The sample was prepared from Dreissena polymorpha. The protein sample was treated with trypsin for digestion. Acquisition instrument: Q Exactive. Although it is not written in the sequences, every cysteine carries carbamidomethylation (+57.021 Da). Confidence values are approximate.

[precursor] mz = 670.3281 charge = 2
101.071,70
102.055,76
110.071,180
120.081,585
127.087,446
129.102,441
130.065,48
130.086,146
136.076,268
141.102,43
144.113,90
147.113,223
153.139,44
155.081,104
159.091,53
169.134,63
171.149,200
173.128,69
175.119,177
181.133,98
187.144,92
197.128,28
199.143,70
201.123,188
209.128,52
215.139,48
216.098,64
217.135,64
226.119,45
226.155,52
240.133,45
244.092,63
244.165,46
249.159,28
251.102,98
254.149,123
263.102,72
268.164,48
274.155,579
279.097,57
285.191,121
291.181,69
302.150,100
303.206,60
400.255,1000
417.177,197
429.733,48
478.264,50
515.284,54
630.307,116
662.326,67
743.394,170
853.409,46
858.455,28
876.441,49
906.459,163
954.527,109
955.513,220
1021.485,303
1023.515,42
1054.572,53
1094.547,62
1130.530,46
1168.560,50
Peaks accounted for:
ion	m/z
y1 +K	147.113
y3 +GV	303.206
y4 +P	400.255
y5 +D	515.284
y6 +D	630.307
y7 +L	743.394
y8 +Y	906.459
y9 +D	1021.485
y10 +F	1168.560
y1-H2O	129.102
y1-NH3	130.086
y3-H2O	285.191
b2-NH3	302.150
b3-NH3	417.177
a1	144.113
a2	291.181
int(PG-CO)	127.087
int(PG)	155.081
int(DY-CO)	251.102
int(PGV)	254.149
int(FD)	263.102
int(DY)	279.097
Imm-F	120.081
Imm-Y	136.076
Proposed sequence: K(carb)FDYLDDPGVK (85%)
PTMs: carbamylation on K1
Chemical formula: C61H90N14O20
Calculated monoisotopic mass: 1338.6456 Da
Precursor error: -2.9 ppm
Matched intensity: 59%
Bonds covered: 9 of 10
From protein: Transaldolase (DPMN_053772, A0A9D4HP54)
Protein's organism: Dreissena polymorpha
Stretches of unproven order: G9-V10